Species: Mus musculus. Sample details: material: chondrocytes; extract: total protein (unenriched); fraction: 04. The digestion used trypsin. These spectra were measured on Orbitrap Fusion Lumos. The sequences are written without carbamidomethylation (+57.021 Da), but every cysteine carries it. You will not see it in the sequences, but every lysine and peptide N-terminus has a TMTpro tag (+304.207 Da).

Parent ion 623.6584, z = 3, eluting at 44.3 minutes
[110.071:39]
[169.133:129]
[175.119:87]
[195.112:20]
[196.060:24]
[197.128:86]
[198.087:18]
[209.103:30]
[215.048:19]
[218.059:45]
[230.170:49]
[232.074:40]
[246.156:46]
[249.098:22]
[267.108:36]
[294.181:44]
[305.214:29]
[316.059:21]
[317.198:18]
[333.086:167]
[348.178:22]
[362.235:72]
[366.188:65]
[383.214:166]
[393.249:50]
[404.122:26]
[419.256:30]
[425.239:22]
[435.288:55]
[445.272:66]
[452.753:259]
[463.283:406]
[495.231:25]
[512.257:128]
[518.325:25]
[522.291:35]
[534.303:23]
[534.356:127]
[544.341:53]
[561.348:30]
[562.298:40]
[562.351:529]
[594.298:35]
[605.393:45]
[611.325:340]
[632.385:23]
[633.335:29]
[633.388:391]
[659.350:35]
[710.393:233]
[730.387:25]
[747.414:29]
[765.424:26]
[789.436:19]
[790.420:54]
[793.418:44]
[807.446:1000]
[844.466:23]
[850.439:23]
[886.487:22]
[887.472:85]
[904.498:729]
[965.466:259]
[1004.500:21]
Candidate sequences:
* GTVACGDPPVVEHAR (prob. 0.99)
Modifications: only the fixed ones | Formula: C73[13C]7H130N22[15N]2O25S | Calculated monoisotopic mass: 1867.9535 Da | Mass error: -0.1 ppm | Explained intensity: 94% | From protein: Aggrecan core protein (Acan, Q61282) | Residues: 2045-2059 | Protein's organism: Mus musculus | Precursor neutral mass: 1867.953 Da
Peak assignments: y1+ 175.12, y2+ 246.16, y3+ 383.21, y4+ 512.26, y5+ 611.33, y6+ 710.39, y7+ 807.45, y8+ 904.50, y8++ 452.75, b1+ 362.24, b2+ 463.28, b3+ 562.35, b4+ 633.39, b5+ 793.42, b6+ 850.44, b7+ 965.47, y3-NH3+ 366.19, y4-NH3+ 495.23, y5-NH3+ 594.30, y7-H2O+ 789.44, y7-NH3+ 790.42, y8-H2O+ 886.49, y8-NH3+ 887.47, b2-H2O+ 445.27, b3-H2O+ 544.34, a2+ 435.29, a3+ 534.36, a4+ 605.39, a5+ 765.42, int PV-CO 169.13, int PP 195.11, int PV 197.13, int HA 209.10, int CG 218.06, int AC 232.07, int EH-H2O 249.10, int EH 267.11, int PPV 294.18, int CGD 333.09, int PPVV 393.25, int ACGD 404.12, int PVVE 425.24, int PPVVE 522.29, int PVVEH 562.30, int PVVEHA 633.34, int PPVVEH 659.35, imm. H 110.07, whole tag 305.21